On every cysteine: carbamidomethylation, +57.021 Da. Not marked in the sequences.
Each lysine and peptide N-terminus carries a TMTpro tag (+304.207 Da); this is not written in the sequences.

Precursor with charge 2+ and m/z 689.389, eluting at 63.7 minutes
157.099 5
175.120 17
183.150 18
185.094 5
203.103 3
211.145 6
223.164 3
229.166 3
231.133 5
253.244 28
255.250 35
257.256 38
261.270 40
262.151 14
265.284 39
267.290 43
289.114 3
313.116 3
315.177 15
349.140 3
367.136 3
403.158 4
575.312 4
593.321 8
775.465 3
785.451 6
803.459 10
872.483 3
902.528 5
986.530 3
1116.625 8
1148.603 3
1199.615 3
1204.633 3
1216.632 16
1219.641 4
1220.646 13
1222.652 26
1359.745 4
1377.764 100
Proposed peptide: SNSPIVVDSR
Confidence in the match: 90%
Lower-ranked matches: nothing close
Backbone bonds with an ion: 7 of 9 | Source protein: Glucose-6-phosphate isomerase (GPI, P50309) | Order not fixed by the main ion series: P4-I5, V7-D8
Assigned peaks:
- 175.120: y1
- 262.151: y2
- 575.312: y5
- 593.321: b3
- 775.465: a5
- 785.451: y7
- 803.459: b5
- 872.483: y8
- 902.528: b6
- 986.530: y9
- 1116.625: b8
- 1377.764: p

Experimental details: The sample analysed here came from Cricetulus griseus. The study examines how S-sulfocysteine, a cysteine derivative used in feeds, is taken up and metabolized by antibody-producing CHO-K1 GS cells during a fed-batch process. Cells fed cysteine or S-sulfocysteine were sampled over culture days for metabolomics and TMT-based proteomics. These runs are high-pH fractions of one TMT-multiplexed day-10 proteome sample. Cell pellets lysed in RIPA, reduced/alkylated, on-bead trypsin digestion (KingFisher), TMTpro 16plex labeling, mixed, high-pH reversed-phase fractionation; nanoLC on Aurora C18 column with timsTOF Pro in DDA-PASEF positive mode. The sample: run type: fraction series; strain: CHO-K1 GS; material: cells; extract: tryptic peptides, high pH reversed-phase fraction; fraction: fraction 2. The sample was digested using trypsin. Measured on timsTOF Pro.